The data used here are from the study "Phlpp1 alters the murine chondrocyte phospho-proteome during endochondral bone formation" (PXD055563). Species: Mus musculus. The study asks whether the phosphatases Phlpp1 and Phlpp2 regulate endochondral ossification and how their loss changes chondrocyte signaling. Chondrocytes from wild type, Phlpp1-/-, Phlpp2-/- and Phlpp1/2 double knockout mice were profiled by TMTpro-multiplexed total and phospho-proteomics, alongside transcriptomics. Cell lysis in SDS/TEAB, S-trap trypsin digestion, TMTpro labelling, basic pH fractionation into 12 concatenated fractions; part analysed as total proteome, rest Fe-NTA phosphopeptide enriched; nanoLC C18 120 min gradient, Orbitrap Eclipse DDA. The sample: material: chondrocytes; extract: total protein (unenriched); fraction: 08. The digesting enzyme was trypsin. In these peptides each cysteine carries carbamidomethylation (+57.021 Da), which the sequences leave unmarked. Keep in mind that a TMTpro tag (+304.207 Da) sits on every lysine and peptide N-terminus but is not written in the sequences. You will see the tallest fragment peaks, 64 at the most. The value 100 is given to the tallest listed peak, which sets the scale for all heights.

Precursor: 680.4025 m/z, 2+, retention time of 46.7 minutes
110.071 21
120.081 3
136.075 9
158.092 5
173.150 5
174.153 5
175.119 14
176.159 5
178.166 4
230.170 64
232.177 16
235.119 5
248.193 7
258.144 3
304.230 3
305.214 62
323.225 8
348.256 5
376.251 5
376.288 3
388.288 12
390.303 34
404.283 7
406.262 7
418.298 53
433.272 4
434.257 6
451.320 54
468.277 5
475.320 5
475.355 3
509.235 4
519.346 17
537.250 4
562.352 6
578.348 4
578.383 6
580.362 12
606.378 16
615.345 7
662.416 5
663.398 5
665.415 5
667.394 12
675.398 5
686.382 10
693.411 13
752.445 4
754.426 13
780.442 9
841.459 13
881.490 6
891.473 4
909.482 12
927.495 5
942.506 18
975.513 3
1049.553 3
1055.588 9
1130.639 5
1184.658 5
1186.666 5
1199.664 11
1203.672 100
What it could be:
1. LTSSSEK	0.99
Modifications: only the fixed ones
Mass error: +0.2 ppm
Explained intensity: 47%
Cleavages seen: 6 of 6
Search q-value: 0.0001
Source protein: Vesicle transport protein USE1 (Use1, Q9CQ56)
Location: 88-94
Residues the ladder does not order: none
Fragment assignments:
305.21 intact tag
390.30 a1
418.30 b1
451.32 y1
519.35 b2
562.35 y2-H2O
578.38 a3
580.36 y2
606.38 b3
665.42 a4
667.39 y3
675.40 b4-H2O
693.41 b4
752.45 a5
754.43 y4
780.44 b5
841.46 y5
881.49 a6
891.47 b6-H2O
909.48 b6
942.51 y6